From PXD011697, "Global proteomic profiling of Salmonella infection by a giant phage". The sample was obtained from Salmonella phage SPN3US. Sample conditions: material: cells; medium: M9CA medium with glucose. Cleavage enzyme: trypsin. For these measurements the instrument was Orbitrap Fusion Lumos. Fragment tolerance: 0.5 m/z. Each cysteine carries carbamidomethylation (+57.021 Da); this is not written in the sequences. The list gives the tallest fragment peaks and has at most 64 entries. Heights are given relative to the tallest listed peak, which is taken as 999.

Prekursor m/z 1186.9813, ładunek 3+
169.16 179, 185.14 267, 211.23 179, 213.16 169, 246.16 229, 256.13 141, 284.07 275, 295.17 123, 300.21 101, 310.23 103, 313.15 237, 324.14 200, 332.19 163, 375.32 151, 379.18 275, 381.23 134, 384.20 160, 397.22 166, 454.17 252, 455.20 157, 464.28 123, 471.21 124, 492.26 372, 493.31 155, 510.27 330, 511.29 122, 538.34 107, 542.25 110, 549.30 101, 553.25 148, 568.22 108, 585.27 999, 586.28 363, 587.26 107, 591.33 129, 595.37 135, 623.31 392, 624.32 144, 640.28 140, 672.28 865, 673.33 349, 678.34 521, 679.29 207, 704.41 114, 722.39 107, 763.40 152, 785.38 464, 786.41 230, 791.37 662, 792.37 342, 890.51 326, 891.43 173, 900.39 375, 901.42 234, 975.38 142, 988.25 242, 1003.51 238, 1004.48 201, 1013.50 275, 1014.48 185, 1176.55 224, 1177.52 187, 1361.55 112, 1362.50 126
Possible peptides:
1) VIPAPLLGEIPWLGVSPSQAATGQYLDLSPLERA (confidence 0.90)
Elemental formula: C164H260N40O48
Error: +2.4 ppm
Matched intensity: 47%
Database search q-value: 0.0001
Observed mass: 3557.922 Da
Order not shown by the fragments: V1-I2, P5-L6, G8-E9, P11-T22, G23-Q24, P30-E32, R33-A34
Fragment ions:
169.16 179 ?, 185.14 267 a(2), 211.23 179 ?, 213.16 169 b(2), 246.16 229 y(2), 256.13 141 ?, 284.07 275 ?, 295.17 123 ?, 300.21 101 ?, 310.23 103 b(3), 313.15 237 ?, 324.14 200 ?, 332.19 163 ?, 375.32 151 ?, 379.18 275 ?, 381.23 134 b(4), 384.20 160 ?, 397.22 166 ?, 454.17 252 ?, 455.20 157 ?, 464.28 123 ?, 471.21 124 y(4)-17, 492.26 372 ?, 493.31 155 ?, 510.27 330 ?, 511.29 122 ?, 538.34 107 ?, 542.25 110 ?, 549.30 101 ?, 553.25 148 ?, 568.22 108 y(5)-17, 585.27 999 y(5), 586.28 363 y(5)+i, 587.26 107 ?, 591.33 129 b(6), 595.37 135 ?, 623.31 392 ?, 624.32 144 ?, 640.28 140 ?, 672.28 865 y(6), 673.33 349 y(6)+i, 678.34 521 ?, 679.29 207 ?, 704.41 114 b(7), 722.39 107 ?, 763.40 152 ?, 785.38 464 y(7), 786.41 230 y(7)+i, 791.37 662 ?, 792.37 342 ?, 890.51 326 b(9), 891.43 173 b(9)+i, 900.39 375 y(8), 901.42 234 y(8)+i, 975.38 142 ?, 988.25 242 ?, 1003.51 238 b(10), 1004.48 201 ?, 1013.50 275 y(9), 1014.48 185 y(9)+i, 1176.55 224 y(10), 1177.52 187 y(10)+i, 1361.55 112 y(12), 1362.50 126 ?